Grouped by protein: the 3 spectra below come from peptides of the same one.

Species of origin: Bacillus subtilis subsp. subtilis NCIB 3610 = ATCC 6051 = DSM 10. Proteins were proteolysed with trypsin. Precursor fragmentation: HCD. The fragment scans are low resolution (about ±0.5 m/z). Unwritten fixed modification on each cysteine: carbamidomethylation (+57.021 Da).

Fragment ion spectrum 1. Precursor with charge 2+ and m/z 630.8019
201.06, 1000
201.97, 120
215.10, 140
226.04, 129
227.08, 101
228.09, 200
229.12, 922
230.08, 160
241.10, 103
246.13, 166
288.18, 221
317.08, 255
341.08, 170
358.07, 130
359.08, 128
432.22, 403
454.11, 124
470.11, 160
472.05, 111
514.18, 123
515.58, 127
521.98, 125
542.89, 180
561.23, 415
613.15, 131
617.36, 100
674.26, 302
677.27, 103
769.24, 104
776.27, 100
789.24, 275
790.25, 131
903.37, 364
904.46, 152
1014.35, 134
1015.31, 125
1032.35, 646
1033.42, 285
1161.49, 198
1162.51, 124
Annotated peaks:
201.06: a(2)
228.09: y(2)-18
229.12: b(2)
246.13: y(2)
317.08: y(3)
341.08: b(3)-17
358.07: b(3)
432.22: y(4)
454.11: b(4)-18
472.05: b(4)
561.23: y(5)
674.26: y(6)
789.24: y(7)
790.25: y(7)+i
903.37: y(8)
904.46: y(8)+i
1032.35: y(9)
1033.42: y(9)+i
1161.49: y(10)
1162.51: y(10)+i
Peptide: VEENDLEDAVK [confident]

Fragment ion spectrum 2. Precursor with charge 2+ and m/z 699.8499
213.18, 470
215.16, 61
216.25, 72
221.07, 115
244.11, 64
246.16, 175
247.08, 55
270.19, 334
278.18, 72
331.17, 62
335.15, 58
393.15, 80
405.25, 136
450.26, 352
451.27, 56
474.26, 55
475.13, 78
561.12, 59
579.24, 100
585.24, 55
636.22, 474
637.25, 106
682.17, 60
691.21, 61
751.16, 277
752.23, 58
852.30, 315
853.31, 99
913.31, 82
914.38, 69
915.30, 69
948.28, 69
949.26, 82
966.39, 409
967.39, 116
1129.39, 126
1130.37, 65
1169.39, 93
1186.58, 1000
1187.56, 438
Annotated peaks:
213.18: b(2)
246.16: y(2)
270.19: b(3)
393.15: y(3)
405.25: a(4)
450.26: y(4)
451.27: y(4)+i
561.12: y(5)-18
579.24: y(5)
636.22: y(6)
637.25: y(6)+i
751.16: y(7)
752.23: y(7)+i
852.30: y(8)
853.31: y(8)+i
948.28: y(9)-18
949.26: b(9)
966.39: y(9)
967.39: y(9)+i
1129.39: y(10)
1130.37: y(10)+i
1169.39: y(11)-17
1186.58: y(11)
1187.56: y(11)+i
Peptide: LVGYNTDGEGFVK [confident]

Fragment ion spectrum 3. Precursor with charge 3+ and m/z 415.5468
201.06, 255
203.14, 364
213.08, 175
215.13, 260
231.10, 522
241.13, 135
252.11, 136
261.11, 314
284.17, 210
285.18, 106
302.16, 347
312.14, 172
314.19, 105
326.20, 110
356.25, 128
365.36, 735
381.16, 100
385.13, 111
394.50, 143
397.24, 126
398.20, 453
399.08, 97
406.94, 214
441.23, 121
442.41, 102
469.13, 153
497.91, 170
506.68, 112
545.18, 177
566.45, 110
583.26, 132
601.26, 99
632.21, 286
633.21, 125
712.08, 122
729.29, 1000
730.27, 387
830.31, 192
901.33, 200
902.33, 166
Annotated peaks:
215.13: b(2)
261.11: y(2)
356.25: y(6)-18(2+)
365.36: y(6)(2+)
398.20: y(3)
399.08: y(3)+i
506.68: y(9)-18(2+)
545.18: y(4)
566.45: y(10)(2+)
632.21: y(5)
633.21: y(5)+i
729.29: y(6)
730.27: y(6)+i
830.31: y(7)
901.33: y(8)
Peptide: LTEATPSFHNK [confident]

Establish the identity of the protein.
Shikimate dehydrogenase (NADP(+)) (aroE, P54374).

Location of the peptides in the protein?
VEENDLEDAVK (39-49), LVGYNTDGEGFVK (96-108), LTEATPSFHNK (160-170).

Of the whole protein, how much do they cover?
12%, that is 35 of 280 residues.